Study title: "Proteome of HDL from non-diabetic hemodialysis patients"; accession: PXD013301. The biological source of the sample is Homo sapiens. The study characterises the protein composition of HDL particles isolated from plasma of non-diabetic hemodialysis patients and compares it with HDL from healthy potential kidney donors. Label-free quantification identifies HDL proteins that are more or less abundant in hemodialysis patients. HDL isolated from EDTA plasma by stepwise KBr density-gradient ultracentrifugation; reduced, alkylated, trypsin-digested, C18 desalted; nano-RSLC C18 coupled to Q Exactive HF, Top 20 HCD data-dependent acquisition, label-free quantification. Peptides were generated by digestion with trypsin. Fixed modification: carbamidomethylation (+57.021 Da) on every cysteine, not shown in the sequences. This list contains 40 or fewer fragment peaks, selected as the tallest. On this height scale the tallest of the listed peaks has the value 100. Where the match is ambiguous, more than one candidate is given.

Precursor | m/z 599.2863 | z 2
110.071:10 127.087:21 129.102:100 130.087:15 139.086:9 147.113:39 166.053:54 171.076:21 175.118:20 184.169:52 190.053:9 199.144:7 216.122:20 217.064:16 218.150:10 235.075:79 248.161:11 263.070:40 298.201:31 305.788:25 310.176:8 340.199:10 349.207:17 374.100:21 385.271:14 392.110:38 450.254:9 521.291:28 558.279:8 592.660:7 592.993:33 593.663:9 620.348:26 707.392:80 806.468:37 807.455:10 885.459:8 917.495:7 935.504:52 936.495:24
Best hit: N[Deamidated]M[Oxidation]EVSVATTTK (99%)
Molecular formula: C48H84N12O21S
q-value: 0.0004
Measured neutral mass: 1196.558 Da
Order not fixed by the main ion series: N1-M2, S5-V6
Labelled peaks: 129.102 = y_1-18 | 130.087 = y_1-17 | 147.113 = y_1 | 235.075 = a_2 | 248.161 = y_2 | 263.070 = b_2 | 349.207 = y_3 | 374.100 = b_3-18 | 392.110 = b_3 | 450.254 = y_4 | 521.291 = y_5 | 707.392 = y_7 | 806.468 = y_8 | 917.495 = y_9-18 | 935.504 = y_9